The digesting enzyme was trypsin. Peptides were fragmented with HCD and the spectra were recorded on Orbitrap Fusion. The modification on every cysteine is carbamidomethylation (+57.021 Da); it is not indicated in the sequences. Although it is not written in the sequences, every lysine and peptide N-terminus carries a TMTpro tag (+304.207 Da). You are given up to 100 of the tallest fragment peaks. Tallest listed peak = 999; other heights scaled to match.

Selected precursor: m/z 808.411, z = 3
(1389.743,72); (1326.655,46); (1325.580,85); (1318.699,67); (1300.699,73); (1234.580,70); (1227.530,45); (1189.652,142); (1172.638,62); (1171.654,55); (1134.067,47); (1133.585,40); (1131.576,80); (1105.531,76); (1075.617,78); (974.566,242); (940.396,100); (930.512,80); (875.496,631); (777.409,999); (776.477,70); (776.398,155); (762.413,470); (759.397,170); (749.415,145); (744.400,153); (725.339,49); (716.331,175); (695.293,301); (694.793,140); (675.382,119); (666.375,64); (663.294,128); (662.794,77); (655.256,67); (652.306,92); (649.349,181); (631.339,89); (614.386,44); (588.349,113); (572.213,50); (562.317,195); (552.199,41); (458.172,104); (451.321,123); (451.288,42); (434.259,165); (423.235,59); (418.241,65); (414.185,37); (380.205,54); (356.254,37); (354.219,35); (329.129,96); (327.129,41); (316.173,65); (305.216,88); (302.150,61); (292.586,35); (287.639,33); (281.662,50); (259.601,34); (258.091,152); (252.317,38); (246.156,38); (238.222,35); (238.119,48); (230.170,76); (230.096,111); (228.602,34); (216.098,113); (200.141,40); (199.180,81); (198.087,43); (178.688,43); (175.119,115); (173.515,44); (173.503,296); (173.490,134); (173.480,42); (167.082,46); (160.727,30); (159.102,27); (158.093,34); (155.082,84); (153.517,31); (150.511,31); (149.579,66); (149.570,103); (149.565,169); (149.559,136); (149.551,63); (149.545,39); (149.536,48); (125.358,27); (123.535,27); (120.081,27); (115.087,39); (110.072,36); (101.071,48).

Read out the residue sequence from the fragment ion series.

Precursor: m/z 808.411; charge: 3+; neutral mass: 2422.211 Da.

From the C-terminus, the y series, with water plus one proton (19.018) as its origin:
y1 175.119: +156.101 = R
y2 246.156: +71.037 = A
y4 418.241: +172.085 = a gap that fits A + T (order open)
y6 588.349: +170.108 = a gap that fits A + V, or G + L/I (order open)
y7 675.382: +87.033 = S
y8 762.413: +87.031 = S
y9 875.496: +113.083 = L/I
y10 974.566: +99.070 = V
y11 1075.617: +101.051 = T
y12 1189.652: +114.035 = N
y13 1318.699: +129.047 = E
y14 1389.743: +71.044 = A
Difference between MH+ and the last y ion: 1033.48 = a gap, not read here

The b-ion series, read from the N-terminus, with a start of 1.007 (one proton):
b1 434.259: +433.252 = E with the terminal +304.21
b2 562.317: +128.058 = Q
b3 649.349: +87.032 = S
b4 777.409: +128.060 = Q
b 1105.531: +328.122 = a gap, not read here
b 1234.580: +129.049 = E

b 777.409 plus y 1389.743 differs from the neutral mass plus two protons by 257.07 = a gap that fits C(+57.02) + P (order open)

Partial sequence: EQSQ<257.07>AENTVLSS<170.108><172.085>AR. Leu and Ile weigh the same, so both are written L.

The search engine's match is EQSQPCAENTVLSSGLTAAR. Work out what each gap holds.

Gap 257.07 -> PC(cam) (257.083)
Gap 170.108 -> GL (170.106)
Gap 172.085 -> TA (172.085)
Whole peptide: calculated 2422.208 Da, measured 2422.211.

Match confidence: 0.99
Annotated peaks: {"101.071": "imm(Q)", "158.093": "y1-NH3", "159.102": "y3(2+)", "175.119": "y1", "198.087": "QS-H2O internal", "216.098": "QS internal", "230.096": "PC-CO internal", "246.156": "y2", "258.091": "PC internal", "305.216": "whole tag", "329.129": "PCA internal", "418.241": "y4", "434.259": "b1", "458.172": "PCAE internal", "562.317": "b2", "572.213": "PCAEN internal", "588.349": "y6", "631.339": "b3-H2O", "649.349": "b3", "675.382": "y7", "744.400": "y8-H2O", "749.415": "a4", "759.397": "b4-H2O", "762.413": "y8", "777.409": "b4", "875.496": "y9", "974.566": "y10", "1075.617": "y11", "1105.531": "b7", "1171.654": "y12-H2O", "1172.638": "y12-NH3", "1189.652": "y12", "1234.580": "b8", "1300.699": "y13-H2O", "1318.699": "y13", "1389.743": "y14"}